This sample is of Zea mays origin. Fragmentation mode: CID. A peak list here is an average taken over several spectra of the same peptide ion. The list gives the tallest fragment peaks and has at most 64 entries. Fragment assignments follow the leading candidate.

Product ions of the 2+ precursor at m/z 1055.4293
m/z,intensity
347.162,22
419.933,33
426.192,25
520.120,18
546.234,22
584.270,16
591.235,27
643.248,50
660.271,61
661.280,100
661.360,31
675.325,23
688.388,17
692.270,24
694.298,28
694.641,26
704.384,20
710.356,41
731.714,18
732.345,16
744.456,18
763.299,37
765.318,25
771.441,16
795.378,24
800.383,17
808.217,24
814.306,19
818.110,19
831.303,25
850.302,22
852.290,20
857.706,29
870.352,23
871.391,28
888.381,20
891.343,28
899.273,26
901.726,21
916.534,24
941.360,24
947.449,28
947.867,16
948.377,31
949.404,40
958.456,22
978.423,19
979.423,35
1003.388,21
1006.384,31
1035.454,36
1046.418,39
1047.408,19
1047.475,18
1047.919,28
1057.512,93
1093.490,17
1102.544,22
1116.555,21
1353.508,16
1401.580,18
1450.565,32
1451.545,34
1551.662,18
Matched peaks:
347.162,y3
426.192,b4-H2O
591.235,y5
643.248,b6-NH3
660.271,b6
692.270,y6
763.299,y7
870.352,b8-H2O
888.381,b8
891.343,y8
978.423,y9
1003.388,b9
1046.418,precursor-H2O++
1353.508,y12
1401.580,b13-NH3
1450.565,y13
1451.545,y13 isotope
1551.662,y14
Possible sequences:
1. TDINDTPMDESQATDEDGR, 99%
Elemental formula: C81H128N24O40S
Bond coverage: 11 of 18
Order taken from the database: T1-D5, D15-E16, D17-R19